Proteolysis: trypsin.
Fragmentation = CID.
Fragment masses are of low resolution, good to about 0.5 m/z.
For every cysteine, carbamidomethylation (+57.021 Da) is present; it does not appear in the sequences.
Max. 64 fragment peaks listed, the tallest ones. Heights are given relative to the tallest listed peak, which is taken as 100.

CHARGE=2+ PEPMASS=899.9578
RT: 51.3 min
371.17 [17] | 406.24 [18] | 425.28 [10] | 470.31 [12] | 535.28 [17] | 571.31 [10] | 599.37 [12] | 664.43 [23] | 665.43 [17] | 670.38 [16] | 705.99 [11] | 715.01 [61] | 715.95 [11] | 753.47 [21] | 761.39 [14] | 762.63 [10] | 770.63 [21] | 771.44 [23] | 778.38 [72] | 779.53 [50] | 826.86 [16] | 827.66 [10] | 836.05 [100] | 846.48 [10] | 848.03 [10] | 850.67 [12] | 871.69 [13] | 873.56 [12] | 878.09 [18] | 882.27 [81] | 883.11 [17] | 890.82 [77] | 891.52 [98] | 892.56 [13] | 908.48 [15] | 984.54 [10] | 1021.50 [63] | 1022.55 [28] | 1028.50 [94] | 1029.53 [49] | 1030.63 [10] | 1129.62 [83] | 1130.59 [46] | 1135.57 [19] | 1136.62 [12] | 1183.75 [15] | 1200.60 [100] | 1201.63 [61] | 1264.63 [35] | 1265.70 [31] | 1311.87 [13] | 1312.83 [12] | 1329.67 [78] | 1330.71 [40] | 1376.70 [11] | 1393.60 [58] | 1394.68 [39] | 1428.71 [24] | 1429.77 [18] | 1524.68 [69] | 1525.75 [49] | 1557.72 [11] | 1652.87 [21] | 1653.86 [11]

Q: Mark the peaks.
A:
406.24,y3
535.28,y4
664.43,y5
778.38,y6
1028.50,y8
1129.62,y9
1200.60,y10
1329.67,y11
1428.71,y12
715.01,y12^2
1557.72,y13
836.05,y14^2
871.69,y15^2
371.17,b4
470.31,b5
599.37,b6
670.38,b7
771.44,b8
908.48,b9
1021.50,b10
1135.57,b11
1264.63,b12
1393.60,b13
1524.68,b14
761.39,y6-NH3
705.99,y12-H2O^2
753.47,b8-H2O
1376.70,b13-NH3
571.31,a6
826.86,b15^2 or y14-H2O^2
1652.87,b15 or y14-H2O
890.82,parent-H2O^2
1022.55,b10+i
1029.53,y8+i
1130.59,y9+i
1136.62,b11+i
1201.63,y10+i
1265.70,b12+i
1330.71,y11+i
1394.68,b13+i
1429.77,y12+i
1525.75,b14+i

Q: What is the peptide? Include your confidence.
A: {"GALEVEATHINEEMKK": "99%"}

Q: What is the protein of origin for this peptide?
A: NADP-dependent malic enzyme, malate dehydrogenase (maeB, A0A0H3K8Z1), residues 327 to 342.

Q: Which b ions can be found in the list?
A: b4, b5, b6, b7, b8, b9, b10, b11, b12, b13 and b14.